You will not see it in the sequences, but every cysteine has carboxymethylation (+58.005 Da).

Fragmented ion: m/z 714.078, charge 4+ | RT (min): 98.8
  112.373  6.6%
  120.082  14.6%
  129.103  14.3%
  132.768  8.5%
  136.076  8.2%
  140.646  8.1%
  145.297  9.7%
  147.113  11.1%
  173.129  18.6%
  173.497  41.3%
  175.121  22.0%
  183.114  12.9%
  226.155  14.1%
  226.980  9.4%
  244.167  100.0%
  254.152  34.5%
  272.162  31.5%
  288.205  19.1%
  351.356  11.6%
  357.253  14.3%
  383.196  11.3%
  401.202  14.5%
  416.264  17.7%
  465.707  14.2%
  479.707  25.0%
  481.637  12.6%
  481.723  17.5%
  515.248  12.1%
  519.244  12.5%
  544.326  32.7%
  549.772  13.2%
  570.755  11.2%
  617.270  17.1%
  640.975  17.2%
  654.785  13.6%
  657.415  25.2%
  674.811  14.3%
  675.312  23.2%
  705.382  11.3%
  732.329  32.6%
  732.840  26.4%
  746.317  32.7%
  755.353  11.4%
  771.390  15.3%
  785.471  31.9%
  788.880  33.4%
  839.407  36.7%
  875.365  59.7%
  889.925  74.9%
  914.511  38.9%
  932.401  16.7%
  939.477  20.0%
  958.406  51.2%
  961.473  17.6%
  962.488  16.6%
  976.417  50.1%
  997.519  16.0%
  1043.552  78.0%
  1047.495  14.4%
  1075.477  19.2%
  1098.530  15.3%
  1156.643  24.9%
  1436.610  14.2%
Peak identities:
ion	m/z
y1+	147.11
y2+	244.17
y8+	961.47
y9+	1098.53
y9++	549.77
y11++	674.81
y12++	732.33
y13++	788.88
y14++	839.41
y15++	889.93
b5+	617.27
b6+	746.32
b7+	875.37
b8+	976.42
b9+	1075.48
y1-H2O+	129.10
y2-H2O+	226.16
b8-H2O+	958.41
b8-H2O++	479.71
imm Y	136.08
y11++ M+1	675.31
Call: CLRGEEETVTTLDYSHCSLEQVPK (prob. 0.99)
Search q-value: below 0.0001
Neutral mass: 2852.283 Da
Residues whose order the peaks leave open: C1-E5, Y14-S15, C17-V22

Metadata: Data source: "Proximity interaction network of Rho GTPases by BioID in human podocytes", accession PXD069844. Taxon: Homo sapiens. The sample: material: immortalized podocytes, streptavidin pulldown. Digestion enzyme: trypsin. Instrument = Orbitrap Fusion.